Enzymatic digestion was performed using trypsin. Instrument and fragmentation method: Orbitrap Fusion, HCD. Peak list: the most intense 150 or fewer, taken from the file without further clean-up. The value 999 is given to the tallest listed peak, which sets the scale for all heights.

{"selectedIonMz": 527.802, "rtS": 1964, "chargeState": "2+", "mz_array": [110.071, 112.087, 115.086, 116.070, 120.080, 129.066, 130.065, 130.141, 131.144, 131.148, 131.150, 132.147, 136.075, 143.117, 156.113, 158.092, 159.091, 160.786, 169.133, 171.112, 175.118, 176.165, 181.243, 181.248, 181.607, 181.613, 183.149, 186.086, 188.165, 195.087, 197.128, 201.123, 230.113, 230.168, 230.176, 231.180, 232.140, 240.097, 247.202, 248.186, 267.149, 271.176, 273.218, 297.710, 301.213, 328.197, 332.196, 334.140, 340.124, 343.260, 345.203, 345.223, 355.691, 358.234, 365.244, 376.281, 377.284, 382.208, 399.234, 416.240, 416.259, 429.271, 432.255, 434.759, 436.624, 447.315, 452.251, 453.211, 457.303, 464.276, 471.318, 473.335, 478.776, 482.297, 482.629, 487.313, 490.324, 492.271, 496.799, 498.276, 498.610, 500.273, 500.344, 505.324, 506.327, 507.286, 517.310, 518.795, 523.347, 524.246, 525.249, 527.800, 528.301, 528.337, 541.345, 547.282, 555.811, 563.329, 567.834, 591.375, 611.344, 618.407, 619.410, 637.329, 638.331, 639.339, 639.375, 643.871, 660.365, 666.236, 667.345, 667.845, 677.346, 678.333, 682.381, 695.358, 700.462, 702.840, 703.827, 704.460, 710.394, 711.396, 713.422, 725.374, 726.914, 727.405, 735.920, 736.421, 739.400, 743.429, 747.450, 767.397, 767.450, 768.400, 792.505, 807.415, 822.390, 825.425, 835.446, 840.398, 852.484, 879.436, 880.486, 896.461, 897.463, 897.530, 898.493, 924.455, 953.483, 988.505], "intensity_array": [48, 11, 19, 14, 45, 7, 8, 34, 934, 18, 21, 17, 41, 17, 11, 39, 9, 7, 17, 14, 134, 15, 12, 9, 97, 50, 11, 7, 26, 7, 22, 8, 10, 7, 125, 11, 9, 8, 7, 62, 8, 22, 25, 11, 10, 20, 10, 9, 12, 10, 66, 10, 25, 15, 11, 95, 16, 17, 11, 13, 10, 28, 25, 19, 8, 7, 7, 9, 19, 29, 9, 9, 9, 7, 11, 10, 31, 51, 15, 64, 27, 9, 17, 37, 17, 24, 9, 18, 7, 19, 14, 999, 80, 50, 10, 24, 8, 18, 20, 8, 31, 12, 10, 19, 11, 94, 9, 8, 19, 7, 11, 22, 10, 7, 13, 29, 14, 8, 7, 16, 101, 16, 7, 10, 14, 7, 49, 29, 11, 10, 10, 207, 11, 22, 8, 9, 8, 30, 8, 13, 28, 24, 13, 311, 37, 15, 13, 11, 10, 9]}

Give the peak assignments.
112.087	immonium R-NH3
120.080	immonium F
130.141	reporter
131.144	reporter
131.148	reporter
131.150	reporter
132.147	reporter isotope
158.092	y1-NH3
175.118	y1
271.176	y2-NH3
328.197	y3-NH3
345.203	b1
345.223	y3
399.234	y4-NH3
416.259	y4
464.276	a2
492.271	b2
518.795	p-H2O 2+
527.800	p 2+
528.301	p 2+ isotope
563.329	y5
611.344	a3
639.339	b3
710.394	y6
711.396	y6 isotope
739.400	a5
767.397	b5
768.400	b5 isotope
852.484	a6
880.486	b6

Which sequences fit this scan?
(tmt)-DFFAGIR, 98%

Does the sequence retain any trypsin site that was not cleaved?
Missed sites: 0.